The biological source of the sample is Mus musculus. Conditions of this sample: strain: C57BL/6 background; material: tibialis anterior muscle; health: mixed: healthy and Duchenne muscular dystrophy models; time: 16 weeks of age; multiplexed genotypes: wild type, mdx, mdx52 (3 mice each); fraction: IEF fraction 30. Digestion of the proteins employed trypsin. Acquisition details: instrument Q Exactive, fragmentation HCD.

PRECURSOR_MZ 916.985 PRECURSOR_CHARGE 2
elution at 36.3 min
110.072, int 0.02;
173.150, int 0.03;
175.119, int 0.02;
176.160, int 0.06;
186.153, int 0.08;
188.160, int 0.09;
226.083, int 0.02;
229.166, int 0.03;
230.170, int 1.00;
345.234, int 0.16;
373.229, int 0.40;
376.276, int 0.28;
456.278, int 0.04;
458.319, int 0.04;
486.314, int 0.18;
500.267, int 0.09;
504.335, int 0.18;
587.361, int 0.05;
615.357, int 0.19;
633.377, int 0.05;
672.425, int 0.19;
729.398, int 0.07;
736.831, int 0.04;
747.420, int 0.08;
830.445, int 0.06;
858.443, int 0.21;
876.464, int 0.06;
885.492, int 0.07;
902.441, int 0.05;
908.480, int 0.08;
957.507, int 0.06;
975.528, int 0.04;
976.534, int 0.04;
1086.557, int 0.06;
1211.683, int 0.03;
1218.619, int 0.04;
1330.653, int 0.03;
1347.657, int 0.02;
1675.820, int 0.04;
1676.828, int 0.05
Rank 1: (tmt)-E(me)LENEVENEQK(tmt) (90%)
PTMs: a TMT 6/10/11-plex tag on the N-terminus, methylation on E1 and a TMT 6/10/11-plex tag on K11
Chemical formula: C72[13C]8H131N17[15N]2O29
Matched intensity: 77%
Backbone bonds with an ion: 10 of 10
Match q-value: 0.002
Measured neutral mass: 1831.955 Da
Residues whose order the peaks leave open: none
Fragment assignments: 230.170 [whole tag]; 345.234 [a1]; 373.229 [b1]; 376.276 [y1]; 458.319 [a2]; 486.314 [b2]; 504.335 [y2]; 587.361 [a3]; 615.357 [b3]; 633.377 [y3]; 729.398 [b4]; 747.420 [y4]; 830.445 [a5]; 858.443 [b5]; 876.464 [y5]; 908.480 [p-NH3 2+]; 957.507 [b6]; 975.528 [y6]; 976.534 [y6 isotope]; 1086.557 [b7]; 1218.619 [y8]; 1347.657 [y9]